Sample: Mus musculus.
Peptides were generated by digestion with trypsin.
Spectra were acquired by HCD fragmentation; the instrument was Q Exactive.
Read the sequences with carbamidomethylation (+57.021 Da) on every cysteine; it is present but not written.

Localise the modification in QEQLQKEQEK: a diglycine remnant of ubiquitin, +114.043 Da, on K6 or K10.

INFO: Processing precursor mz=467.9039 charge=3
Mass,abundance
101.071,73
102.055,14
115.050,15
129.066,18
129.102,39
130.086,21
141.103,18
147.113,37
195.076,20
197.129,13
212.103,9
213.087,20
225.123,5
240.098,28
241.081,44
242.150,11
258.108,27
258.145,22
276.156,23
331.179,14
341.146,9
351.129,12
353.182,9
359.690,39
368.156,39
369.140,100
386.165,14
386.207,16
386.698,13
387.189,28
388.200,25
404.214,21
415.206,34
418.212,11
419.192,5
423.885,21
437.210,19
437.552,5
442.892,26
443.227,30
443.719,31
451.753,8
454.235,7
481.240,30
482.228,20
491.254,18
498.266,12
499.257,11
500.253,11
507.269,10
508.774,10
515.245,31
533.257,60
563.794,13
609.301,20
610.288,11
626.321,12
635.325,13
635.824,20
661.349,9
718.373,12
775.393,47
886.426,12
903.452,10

Ion(s) y1+ at 147.113, y2+ at 276.156 and y4+ at 533.257: match for K6, no match for K10. Position of the modification: K6. Written out: QEQLQK[GG]EQEK.

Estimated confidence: 0.99
Annotation: y1+ (147.113), y2+ (276.156), y3+ (404.214), y4+ (533.257), y5+ (775.393), y5++ (388.200), y6+ (903.452), y7++ (508.774), b2+ (258.108), b3+ (386.165), b4+ (499.257), y1-H2O+ (129.102), y1-NH3+ (130.086), y2-H2O+ (258.145), y3-H2O+ (386.207), y3-NH3+ (387.189), y4-H2O+ (515.245), y6-NH3+ (886.426), y6-H2O++ (443.227), y6-NH3++ (443.719), y8-H2O++ (563.794), b2-H2O+ (240.098), b2-NH3+ (241.081), b3-H2O+ (368.156), b3-NH3+ (369.140), b4-H2O+ (481.240), b4-NH3+ (482.228), b5-H2O+ (609.301), b5-NH3+ (610.288), a1+ (101.071), int QL (242.150), immonium E (102.055)